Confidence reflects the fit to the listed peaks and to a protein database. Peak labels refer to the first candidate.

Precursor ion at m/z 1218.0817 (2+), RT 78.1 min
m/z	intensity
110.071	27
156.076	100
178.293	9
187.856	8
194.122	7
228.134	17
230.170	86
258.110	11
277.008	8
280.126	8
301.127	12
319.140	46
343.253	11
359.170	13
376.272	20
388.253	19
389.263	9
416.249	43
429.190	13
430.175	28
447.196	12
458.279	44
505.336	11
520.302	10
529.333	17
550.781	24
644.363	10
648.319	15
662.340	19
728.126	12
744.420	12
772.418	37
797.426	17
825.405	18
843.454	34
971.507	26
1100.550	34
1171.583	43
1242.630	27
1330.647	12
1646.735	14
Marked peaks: immonium H (110.071), y1 (156.076), int. IN (228.134), cleaved tag (230.170), int. QE (258.110), y2-H2O (301.127), y2 (319.140), a1 (388.253), b1 (416.249), y3-H2O (429.190), y3-NH3 (430.175), y3 (447.196), b2 (529.333), a4 (744.420), b4 (772.418), b5 (843.454), b6 (971.507), b7 (1100.550), b8 (1171.583), b9 (1242.630)
First choice: (+229.16)-WINEAQEAASSDNIMVQYH (confidence 0.99)
Calculated monoisotopic mass: 2434.1426 Da
Mass error: +2.6 ppm
Explained intensity: 68%
Neutral mass: 2434.149 Da
Termini: one end was not made by the enzyme
Residues whose order the peaks leave open: N3-E4, S10-V16

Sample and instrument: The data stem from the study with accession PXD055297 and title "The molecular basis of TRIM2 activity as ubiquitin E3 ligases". The study covers Homo sapiens and Mus musculus. The sample: method: TMT isobaric labelling, high pH reversed-phase fractionation, nanoLC-MS/MS DDA; fraction: fraction 10. Enzymatic digestion was performed using trypsin. MS/MS fragmentation: HCD.